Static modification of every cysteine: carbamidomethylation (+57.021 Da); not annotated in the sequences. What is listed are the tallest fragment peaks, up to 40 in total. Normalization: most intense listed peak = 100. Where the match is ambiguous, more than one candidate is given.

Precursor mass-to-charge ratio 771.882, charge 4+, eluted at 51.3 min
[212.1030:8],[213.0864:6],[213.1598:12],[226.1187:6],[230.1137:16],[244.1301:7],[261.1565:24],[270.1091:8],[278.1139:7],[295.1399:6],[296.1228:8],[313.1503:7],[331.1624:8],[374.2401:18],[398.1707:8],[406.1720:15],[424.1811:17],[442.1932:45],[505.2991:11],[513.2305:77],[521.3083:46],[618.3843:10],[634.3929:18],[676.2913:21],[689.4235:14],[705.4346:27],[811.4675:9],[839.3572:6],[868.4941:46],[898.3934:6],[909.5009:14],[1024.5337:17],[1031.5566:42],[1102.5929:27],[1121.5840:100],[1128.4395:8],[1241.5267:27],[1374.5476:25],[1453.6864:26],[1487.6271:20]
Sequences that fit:
- LVIDDVRPEDEGDYTFVPDGYALSLSAK (strong, 90%)
Molecular formula: C138H210N32O48
Theoretical neutral mass: 3083.4975 Da
Intensity explained: 27%
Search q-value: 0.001
Measured neutral mass: 3083.499 Da
Order taken from the database: L1-V2, I3-R7, P8-D13, Y14-V17, G20-Y21, S24-K28
Annotation:
- b2, 213.1598
- int PDG, 270.1091
- y5, 505.2991
- y6, 618.3843
- y7, 689.4235
- b7, 811.4675
- y9, 909.5009
- y10, 1024.5337
- y11, 1121.5840
- b13, 1453.6864

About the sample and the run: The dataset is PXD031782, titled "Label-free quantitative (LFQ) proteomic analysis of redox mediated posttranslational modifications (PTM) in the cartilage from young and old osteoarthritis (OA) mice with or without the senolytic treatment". The sample under study is from Mus musculus. The protease used was trypsin. The data come from Q Exactive HF.